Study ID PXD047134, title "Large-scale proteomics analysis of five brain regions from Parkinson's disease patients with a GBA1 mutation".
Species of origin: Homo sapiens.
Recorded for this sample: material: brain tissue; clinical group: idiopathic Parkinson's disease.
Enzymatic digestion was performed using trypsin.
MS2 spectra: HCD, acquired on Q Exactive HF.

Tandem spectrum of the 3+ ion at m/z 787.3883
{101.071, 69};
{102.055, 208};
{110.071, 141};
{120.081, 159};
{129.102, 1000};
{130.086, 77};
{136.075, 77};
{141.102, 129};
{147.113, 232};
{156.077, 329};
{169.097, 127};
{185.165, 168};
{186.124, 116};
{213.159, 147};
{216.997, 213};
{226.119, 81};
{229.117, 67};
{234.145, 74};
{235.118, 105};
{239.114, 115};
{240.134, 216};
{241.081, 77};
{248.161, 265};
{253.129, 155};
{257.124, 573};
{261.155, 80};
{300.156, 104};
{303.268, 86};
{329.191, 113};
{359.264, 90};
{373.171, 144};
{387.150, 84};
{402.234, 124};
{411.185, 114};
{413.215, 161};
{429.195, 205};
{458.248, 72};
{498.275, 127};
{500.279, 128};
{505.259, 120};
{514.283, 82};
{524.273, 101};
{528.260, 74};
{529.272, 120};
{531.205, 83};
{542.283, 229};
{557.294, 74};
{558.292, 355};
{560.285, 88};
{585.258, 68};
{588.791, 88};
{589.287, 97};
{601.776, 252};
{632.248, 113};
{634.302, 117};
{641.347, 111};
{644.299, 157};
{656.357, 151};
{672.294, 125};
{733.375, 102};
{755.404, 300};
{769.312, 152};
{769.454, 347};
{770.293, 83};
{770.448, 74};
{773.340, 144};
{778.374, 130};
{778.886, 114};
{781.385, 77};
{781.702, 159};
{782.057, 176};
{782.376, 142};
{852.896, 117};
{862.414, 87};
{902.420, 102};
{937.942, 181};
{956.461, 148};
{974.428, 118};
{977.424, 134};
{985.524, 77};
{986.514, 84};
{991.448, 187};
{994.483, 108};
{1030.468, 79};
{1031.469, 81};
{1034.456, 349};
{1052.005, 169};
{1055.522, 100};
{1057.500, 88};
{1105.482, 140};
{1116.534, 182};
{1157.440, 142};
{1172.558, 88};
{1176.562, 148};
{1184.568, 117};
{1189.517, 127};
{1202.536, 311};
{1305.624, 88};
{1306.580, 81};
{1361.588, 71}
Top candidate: KEDIAVNGEVEGKEEVEQETK
Certainty: 99%
Mods: none; Chemical formula: C98H162N26O41; From protein: Neurofilament medium polypeptide (NEFM, P07197); Location: 797-817; Precursor neutral mass: 2359.143 Da; Order not fixed by the main ion series: N7-E9, Q18-E19
Fragment matches:
101.071  immonium Q
102.055  immonium E
129.102  y1-H2O
130.086  y1-NH3
147.113  y1
235.118  b4-NH3²⁺
240.134  b2-H2O
248.161  y2
300.156  internal-DIA
373.171  b3
387.150  internal-EQE
429.195  internal-EDIA
505.259  y4
557.294  b5
560.285  y9²⁺
588.791  y10²⁺
589.287  y10²⁺ iso1
634.302  y5
644.299  y11-H2O²⁺
656.357  b6
733.375  y6
781.385  precursor-H2O³⁺
781.702  precursor-NH3³⁺
852.896  y15²⁺
862.414  y7
902.420  y16²⁺
937.942  y17²⁺
956.461  b9
974.428  y8-NH3
991.448  y8
994.483  y18²⁺
1052.005  y19²⁺
1055.522  b10
1116.534  y20²⁺
1176.562  y10
1184.568  b11
1305.624  y11